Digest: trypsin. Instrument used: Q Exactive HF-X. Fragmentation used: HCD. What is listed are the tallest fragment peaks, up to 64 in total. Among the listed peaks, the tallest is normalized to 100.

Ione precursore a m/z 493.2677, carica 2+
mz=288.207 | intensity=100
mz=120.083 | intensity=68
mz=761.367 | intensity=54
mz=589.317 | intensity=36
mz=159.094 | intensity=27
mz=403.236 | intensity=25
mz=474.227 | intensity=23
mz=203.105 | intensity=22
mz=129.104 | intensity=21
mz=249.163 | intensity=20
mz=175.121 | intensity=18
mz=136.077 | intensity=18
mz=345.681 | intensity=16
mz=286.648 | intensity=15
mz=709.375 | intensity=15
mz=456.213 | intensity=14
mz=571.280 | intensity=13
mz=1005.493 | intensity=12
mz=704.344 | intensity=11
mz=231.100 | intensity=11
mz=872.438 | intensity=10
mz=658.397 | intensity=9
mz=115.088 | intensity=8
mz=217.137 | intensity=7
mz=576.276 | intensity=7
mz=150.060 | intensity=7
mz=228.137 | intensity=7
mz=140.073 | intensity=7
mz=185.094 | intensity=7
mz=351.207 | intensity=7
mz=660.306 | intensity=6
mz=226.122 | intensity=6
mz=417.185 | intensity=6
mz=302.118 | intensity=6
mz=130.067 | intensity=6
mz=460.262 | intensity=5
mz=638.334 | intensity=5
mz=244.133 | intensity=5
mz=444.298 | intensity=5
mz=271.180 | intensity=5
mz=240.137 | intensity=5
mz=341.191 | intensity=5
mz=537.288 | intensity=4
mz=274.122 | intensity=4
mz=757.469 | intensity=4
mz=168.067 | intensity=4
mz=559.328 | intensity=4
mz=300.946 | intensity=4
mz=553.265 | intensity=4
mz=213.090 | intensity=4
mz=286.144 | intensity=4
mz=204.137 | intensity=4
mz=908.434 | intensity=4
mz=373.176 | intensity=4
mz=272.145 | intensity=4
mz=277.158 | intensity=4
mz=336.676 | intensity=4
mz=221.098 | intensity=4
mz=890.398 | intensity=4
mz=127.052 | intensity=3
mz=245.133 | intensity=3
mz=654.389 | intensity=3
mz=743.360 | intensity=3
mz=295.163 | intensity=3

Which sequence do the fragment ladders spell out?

The precursor has m/z 493.2677 and charge 2+, which gives a neutral mass of 984.521 Da.

In the y series, reading runs from the C-terminus and begins at water plus a proton (19.018):
y2 204.137: +185.119 = possibly G + K
y3 351.207: +147.070 = F
y4 537.288: +186.081 = W
y5 638.334: +101.046 = T
y6 709.375: +71.041 = A
y7 872.438: +163.063 = Y
From the last y ion to the whole peptide (MH+): 113.09 = L/I

These singly charged ions give only part of the sequence: LYATWF<gap 185.119>. Each L may be isoleucine.

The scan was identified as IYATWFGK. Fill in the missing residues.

Gap 185.119 -> GK (185.116)
Its calculated mass is 984.507 Da, and the precursor gives 984.521.

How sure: 0.99
Peak annotations:
Imm-F 120.083
y1-H2O 129.104
Imm-Y 136.077
Imm-W 159.094
y2 204.137
a2 249.163
b2 277.158
y3 351.207
y4 537.288
y5 638.334
y6 709.375
y7 872.438
Probably co-isolated: GGLVVDVGIR/2 at m/z 492.80, with y1 175.121, b3 228.137, y2 288.207, y4 444.298, y5 559.328, y6 658.397, y7 757.469